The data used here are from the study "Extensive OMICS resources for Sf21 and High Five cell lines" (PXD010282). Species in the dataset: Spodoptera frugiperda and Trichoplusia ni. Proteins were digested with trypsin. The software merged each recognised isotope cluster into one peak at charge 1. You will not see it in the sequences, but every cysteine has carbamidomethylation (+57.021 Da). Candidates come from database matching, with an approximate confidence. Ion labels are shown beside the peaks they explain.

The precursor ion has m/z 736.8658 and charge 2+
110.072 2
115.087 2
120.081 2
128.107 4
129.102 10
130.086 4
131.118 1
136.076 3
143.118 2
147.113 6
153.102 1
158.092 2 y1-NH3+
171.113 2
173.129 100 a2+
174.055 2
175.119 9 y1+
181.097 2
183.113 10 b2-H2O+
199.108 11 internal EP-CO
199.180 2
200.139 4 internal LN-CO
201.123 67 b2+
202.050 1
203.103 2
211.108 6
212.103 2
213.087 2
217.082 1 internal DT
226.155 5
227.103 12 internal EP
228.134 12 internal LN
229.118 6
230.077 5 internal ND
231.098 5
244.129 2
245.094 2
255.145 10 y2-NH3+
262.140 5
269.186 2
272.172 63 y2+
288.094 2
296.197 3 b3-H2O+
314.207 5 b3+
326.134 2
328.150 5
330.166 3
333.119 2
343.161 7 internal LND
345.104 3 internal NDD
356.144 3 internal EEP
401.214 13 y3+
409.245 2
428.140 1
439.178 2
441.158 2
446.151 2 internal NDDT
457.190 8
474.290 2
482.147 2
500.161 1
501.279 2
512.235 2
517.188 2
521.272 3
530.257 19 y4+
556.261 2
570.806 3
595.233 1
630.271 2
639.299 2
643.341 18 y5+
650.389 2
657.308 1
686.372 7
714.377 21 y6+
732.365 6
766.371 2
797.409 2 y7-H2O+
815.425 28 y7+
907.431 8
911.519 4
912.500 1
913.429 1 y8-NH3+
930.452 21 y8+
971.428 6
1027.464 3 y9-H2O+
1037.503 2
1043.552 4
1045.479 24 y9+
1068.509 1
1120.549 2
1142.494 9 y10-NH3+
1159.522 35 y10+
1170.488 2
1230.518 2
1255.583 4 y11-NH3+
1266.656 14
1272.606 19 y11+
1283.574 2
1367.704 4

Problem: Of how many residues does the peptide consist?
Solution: Peptide length = 13 residues.

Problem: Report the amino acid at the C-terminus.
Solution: R = arginine.

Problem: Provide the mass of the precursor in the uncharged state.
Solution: Taking the proton mass 1.00728 off the m/z and then multiplying by 2 gives 1471.717 Da.

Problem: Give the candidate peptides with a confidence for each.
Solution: SILNDDTAIEEPR
Assignment confidence: confident
Alternative assignments: n/a